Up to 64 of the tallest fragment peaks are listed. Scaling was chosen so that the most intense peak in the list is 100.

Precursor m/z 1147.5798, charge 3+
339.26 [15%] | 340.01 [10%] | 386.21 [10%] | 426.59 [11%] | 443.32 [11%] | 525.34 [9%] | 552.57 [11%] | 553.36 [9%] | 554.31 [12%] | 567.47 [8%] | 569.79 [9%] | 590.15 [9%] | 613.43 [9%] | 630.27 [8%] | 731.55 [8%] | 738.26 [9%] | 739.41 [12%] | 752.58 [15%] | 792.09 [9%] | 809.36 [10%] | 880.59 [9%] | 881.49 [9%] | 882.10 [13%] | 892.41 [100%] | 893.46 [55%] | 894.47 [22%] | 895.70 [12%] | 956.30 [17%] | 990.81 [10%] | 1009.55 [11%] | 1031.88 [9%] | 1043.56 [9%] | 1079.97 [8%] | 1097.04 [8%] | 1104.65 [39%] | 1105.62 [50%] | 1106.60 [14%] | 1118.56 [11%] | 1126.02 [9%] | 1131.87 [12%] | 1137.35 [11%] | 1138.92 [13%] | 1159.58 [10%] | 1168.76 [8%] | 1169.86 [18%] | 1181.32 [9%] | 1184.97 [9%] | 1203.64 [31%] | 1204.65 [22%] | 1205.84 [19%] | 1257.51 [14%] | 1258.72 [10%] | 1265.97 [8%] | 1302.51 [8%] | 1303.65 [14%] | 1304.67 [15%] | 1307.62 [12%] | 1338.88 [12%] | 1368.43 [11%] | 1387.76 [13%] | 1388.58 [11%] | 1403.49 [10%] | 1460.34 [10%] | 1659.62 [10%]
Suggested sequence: ALQDPN(deam)VAAFMVEPIQGEAGVVVPDPGYLMGVR
Probability: 25%
Also possible: ALQ(deam)DPNVAAFMVEPIQGEAGVVVPDPGYLMGVR (confidence 20%); ALQDPNVAAFMVEPIQGEAGVVVPDPGYLMGVR(cit) (confidence 15%)
Ion assignments (top candidate): 525.34 = b5, 738.26 = y6, 739.41 = b7, 881.49 = b9, 892.41 = y8, 893.46 = y8+i, 1104.65 = y10, 1159.58 = b11, 1203.64 = y11, 1204.65 = y11+i, 1302.51 = y12, 1387.76 = b13, 1388.58 = b13+i

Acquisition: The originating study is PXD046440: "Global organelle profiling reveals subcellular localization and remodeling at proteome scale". Organisms in this study: Homo sapiens and Human coronavirus OC43. Conditions of this sample: strain: HEK293; material: cells. Protein cleavage by trypsin. Data were collected with HCD fragmentation on Orbitrap Fusion Lumos. The fragment scans are low resolution (about ±0.5 m/z).